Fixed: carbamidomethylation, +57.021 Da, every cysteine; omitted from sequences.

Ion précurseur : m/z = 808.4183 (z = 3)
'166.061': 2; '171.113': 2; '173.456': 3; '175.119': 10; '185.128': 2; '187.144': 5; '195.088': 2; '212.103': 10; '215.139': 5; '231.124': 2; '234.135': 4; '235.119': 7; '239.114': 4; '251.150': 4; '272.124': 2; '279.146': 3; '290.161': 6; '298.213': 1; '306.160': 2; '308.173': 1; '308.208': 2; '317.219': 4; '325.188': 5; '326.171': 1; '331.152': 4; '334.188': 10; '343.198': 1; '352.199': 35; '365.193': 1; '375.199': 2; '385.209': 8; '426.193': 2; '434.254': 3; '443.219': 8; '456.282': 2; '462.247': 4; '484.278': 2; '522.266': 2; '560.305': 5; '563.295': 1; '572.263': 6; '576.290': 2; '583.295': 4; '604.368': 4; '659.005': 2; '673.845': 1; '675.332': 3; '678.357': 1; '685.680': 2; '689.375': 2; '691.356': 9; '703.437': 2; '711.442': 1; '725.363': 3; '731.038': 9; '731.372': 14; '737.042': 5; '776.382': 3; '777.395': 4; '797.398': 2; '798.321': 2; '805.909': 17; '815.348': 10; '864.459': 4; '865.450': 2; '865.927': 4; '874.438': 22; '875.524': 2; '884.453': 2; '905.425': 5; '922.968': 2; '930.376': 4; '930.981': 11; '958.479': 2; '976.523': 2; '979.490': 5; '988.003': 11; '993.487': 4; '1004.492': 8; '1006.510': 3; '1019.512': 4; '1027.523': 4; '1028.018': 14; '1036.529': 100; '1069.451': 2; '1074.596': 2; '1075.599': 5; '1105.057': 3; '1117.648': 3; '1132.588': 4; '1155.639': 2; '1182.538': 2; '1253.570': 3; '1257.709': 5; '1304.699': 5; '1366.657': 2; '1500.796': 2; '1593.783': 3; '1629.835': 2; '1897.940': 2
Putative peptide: TLHPNIHGGILALRDNEEHMR (confidence 0.99)
Chemical formula: C103H167N35O31S
Explained intensity: 66%
Source protein: Bifunctional purine biosynthesis protein PurH (purH, Q8REV6)
Location: 65-85
Protein's organism: Fusobacterium nucleatum
Observed mass: 2422.233 Da
Ion assignments:
171.113 internal-GI
175.119 y1
185.128 internal-LA
187.144 a2
195.088 internal-HG
212.103 internal-PN
215.139 b2
235.119 internal-HP
251.150 internal-LH
298.213 internal-ILA
306.160 y2
308.173 internal-IHG
325.188 internal-PNI
334.188 b3-H2O
352.199 b3
365.193 internal-NIH
426.193 y3-NH3
443.219 y3
462.247 internal-LHPN
563.295 b5
572.263 y4
576.290 internal-PNIHGG
691.356 y18^3+
737.042 y19^3+
777.395 y13^2+
797.398 y14-NH3^2+
798.321 y6-NH3
805.909 y14^2+
815.348 y6
865.927 y15-NH3^2+
874.438 y15^2+
930.376 y7
930.981 y16^2+
979.490 y17-NH3^2+
988.003 y17^2+
1027.523 y18-H2O^2+
1028.018 y18-NH3^2+
1036.529 y18^2+
1069.451 y8-NH3
1105.057 y19^2+
1182.538 y9-NH3
1253.570 y10-NH3
1366.657 y11-NH3
1593.783 y14-NH3

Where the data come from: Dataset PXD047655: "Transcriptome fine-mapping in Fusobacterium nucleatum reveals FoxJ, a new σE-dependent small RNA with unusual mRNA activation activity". Species of origin: Fusobacterium nucleatum subsp. nucleatum ATCC 23726. Cleavage enzyme: trypsin. Instrument = Orbitrap Fusion; fragmentation = HCD.